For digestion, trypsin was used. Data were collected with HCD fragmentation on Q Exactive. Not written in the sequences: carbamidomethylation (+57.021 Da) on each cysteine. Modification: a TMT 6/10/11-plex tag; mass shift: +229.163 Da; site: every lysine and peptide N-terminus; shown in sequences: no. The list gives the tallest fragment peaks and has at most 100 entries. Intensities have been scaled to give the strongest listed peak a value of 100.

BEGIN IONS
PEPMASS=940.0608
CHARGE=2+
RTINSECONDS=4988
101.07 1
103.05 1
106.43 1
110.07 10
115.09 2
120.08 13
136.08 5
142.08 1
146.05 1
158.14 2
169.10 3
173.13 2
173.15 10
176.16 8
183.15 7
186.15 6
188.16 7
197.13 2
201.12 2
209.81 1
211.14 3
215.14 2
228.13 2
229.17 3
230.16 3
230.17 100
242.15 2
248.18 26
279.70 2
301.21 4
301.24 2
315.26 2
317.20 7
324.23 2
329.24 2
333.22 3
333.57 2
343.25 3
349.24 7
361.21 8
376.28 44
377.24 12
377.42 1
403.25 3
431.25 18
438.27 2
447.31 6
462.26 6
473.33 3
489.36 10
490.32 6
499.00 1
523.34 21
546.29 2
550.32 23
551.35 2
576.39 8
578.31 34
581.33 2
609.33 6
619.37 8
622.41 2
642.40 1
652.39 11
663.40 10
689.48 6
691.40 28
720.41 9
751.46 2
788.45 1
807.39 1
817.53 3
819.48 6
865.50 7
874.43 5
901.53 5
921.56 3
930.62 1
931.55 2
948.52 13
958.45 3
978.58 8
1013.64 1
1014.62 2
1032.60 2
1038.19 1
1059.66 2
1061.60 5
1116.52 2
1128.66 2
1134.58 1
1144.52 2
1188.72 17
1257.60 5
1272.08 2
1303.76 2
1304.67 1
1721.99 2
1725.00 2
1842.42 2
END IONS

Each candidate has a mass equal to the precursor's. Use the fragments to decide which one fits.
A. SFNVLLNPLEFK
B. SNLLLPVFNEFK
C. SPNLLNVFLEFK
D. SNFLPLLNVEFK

D

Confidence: 99%
Ion assignments:
230.17	cleaved tag
376.28	y1+
578.31	b3+
691.40	b4+
550.32	a3+
523.34	y2+
431.25	b2+
1188.72	y8+
120.08	immonium F
652.39	y3+
663.40	a4+
978.58	y6+
865.50	y5+
317.20	b1+
901.53	b6+
403.25	a2+
931.55	precursor-NH3++
324.23	int. LPL
438.27	int. PLLN
1128.66	b8+
751.46	y4+
1014.62	b7+
788.45	b5+
642.40	y9-H2O++